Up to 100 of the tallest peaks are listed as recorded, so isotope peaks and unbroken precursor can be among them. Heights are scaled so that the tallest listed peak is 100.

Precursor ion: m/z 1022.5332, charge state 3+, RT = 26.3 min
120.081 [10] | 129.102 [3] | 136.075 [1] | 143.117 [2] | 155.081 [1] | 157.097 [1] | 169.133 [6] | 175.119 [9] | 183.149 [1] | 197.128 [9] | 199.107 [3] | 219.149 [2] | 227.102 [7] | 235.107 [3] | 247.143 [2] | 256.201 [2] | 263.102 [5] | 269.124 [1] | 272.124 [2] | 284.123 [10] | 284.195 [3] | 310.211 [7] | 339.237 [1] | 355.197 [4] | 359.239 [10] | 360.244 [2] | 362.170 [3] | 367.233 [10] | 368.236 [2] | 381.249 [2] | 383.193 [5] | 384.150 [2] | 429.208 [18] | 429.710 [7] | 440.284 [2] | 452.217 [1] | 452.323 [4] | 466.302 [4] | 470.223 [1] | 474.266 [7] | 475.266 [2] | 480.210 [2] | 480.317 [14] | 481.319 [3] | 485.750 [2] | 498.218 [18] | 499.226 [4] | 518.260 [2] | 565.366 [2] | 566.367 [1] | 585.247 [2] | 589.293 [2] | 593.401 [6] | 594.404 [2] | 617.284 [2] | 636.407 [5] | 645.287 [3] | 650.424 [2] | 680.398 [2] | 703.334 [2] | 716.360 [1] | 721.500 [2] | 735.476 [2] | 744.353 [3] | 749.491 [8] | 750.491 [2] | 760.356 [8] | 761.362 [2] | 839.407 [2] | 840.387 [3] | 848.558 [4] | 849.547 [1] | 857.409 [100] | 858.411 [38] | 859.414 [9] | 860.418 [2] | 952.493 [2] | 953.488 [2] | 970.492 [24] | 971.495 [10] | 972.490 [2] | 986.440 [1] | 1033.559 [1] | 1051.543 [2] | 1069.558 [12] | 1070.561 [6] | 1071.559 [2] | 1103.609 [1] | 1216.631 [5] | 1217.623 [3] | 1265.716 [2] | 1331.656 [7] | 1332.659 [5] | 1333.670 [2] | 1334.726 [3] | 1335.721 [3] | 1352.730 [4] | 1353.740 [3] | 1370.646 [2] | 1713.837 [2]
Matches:
- LGIPVIGVVDTNSSPEGVDFVIPGNDDAIR	99%
Modifications: none
Elemental formula: C135H217N35O46
Calculated mass: 3064.5717 Da
Cleavages seen: 20 of 29
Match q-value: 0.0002
Order not fixed by the main ion series: L1-I3, D10-S13, P15-V18, A28-I29
Annotated peaks:
m/z 175.12: y1+
m/z 359.24: y3+
m/z 474.27: y4+
m/z 589.29: y5+
m/z 703.33: y6+
m/z 760.36: y7+
m/z 857.41: y8+
m/z 429.21: y8++
m/z 970.49: y9+
m/z 485.75: y9++
m/z 1069.56: y10+
m/z 1216.63: y11+
m/z 1331.66: y12+
m/z 1713.84: y16+
m/z 284.20: b3+
m/z 381.25: b4+
m/z 480.32: b5+
m/z 593.40: b6+
m/z 650.42: b7+
m/z 749.49: b8+
m/z 848.56: b9+
m/z 1265.72: b13+
m/z 1352.73: b14+
m/z 840.39: y8-NH3+
m/z 1051.54: y10-H2O+
m/z 1334.73: b14-H2O+
m/z 143.12: a2+
m/z 256.20: a3+
m/z 452.32: a5+
m/z 129.10: int(GV-CO)
m/z 155.08: int(PG)
m/z 157.10: int(GV)
m/z 169.13: int(PV-CO)
m/z 197.13: int(PV)
m/z 199.11: int(PE-CO)
m/z 219.15: int(FV-CO)
m/z 227.10: int(PE)
m/z 235.11: int(DF-CO)
m/z 247.14: int(FV)
m/z 263.10: int(DF)
m/z 269.12: int(PGN)
m/z 272.12: int(SSP)
m/z 284.12: int(PEG)
m/z 310.21: int(IPV)
m/z 362.17: int(VDF)
m/z 367.23: int(GIPV)
m/z 383.19: int(PEGV)
m/z 384.15: int(PGND)
m/z 466.30: int(PVIGV)
m/z 498.22: int(PEGVD)
m/z 565.37: int(PVIGVV)
m/z 645.29: int(PEGVDF)
m/z 120.08: F immonium
m/z 360.24: y3+ M+1
m/z 368.24: int(GIPV) M+1
m/z 429.71: y8++ M+1
m/z 475.27: y4+ M+1
m/z 481.32: b5+ M+1
m/z 499.23: int(PEGVD) M+1
m/z 566.37: int(PVIGVV) M+1
m/z 594.40: b6+ M+1
m/z 750.49: b8+ M+1
m/z 761.36: y7+ M+1
m/z 858.41: y8+ M+1
m/z 859.41: y8+ M+2
m/z 860.42: y8+ M+3
m/z 971.50: y9+ M+1
m/z 972.49: y9+ M+2
m/z 1070.56: y10+ M+1
m/z 1071.56: y10+ M+2
m/z 1332.66: y12+ M+1
m/z 1333.67: y12+ M+2
m/z 1335.72: b14-H2O+ M+1
m/z 1353.74: b14+ M+1

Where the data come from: enzyme=trypsin. Acquisition details: instrument Q Exactive HF, fragmentation HCD.